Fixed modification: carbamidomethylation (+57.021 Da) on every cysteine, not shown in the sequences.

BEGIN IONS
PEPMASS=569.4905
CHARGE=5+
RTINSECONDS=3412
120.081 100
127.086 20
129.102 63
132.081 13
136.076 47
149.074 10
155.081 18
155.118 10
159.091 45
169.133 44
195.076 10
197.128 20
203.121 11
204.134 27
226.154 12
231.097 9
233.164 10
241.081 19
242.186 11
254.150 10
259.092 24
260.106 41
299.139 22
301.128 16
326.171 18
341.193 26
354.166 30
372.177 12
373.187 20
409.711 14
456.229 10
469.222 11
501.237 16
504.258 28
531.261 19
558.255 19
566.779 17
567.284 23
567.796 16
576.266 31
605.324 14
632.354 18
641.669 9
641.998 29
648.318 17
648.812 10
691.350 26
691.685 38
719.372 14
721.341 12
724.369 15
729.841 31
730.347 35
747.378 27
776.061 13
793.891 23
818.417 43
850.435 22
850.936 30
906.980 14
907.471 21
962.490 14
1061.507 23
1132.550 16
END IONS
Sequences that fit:
- [Acetyl]-VDLDMVLKCLRYYAGWADKYHGK, probable, 90%
Mods: acetylation on the N-terminus | Calculated monoisotopic mass: 2842.3935 Da | Error: +8.0 ppm | Source protein: Aldehyde dehydrogenase, mitochondrial (ALDH2, P05091) | Neutral mass: 2842.416 Da | Order not shown by the fragments: V1-R11, G15-W16, G22-K23
Fragment matches: 129.102 = y1-H2O; 136.076 = Imm-Y; 159.091 = Imm-W; 204.134 = y2; 341.193 = y3; 409.711 = y7 2+; 504.258 = y4; 531.261 = y9 2+; 566.779 = y10 2+; 567.284 = y10 2+ iso1; 632.354 = y5; 648.318 = y11 2+; 729.841 = y12 2+; 730.347 = y6-NH3; 747.378 = y6; 818.417 = y7; 1061.507 = y9; 1132.550 = y10

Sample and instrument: Source species: Homo sapiens. Fragmentation by HCD.